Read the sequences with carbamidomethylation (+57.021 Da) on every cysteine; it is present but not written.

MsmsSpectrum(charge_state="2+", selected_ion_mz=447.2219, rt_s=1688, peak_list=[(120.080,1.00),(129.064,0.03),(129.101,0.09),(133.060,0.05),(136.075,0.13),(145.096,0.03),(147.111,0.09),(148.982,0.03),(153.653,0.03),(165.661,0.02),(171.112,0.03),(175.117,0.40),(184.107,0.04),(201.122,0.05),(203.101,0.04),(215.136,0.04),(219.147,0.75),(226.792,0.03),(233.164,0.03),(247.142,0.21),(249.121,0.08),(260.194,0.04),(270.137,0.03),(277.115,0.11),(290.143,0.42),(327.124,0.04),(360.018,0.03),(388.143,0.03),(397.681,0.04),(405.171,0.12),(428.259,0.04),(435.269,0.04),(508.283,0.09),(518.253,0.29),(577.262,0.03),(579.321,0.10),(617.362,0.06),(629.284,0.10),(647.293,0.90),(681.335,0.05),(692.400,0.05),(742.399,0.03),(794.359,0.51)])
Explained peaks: Imm-F at 120.080; y_1 at 175.117; a_2 at 219.147; b_2 at 247.142; internal FE-CO at 249.121; internal FE at 277.115; y_2 at 290.143; y_3-NH3 at 388.143; y_6++ at 397.681; y_3 at 405.171; y_4 at 518.253; y_5-H2O at 629.284; y_5 at 647.293; y_6 at 794.359
Interpretation: VFELDDR
Probability: 99%
Modifications: none | Chemical formula: C39H60N10O14 | Calculated monoisotopic mass: 892.4290 Da | Intensity explained: 78% | Backbone bonds with an ion: 6 of 6 | Measured neutral mass: 892.429 Da

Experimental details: The proteins had been digested by trypsin. MS instrument: Orbitrap Exploris 480 | fragmentation: HCD.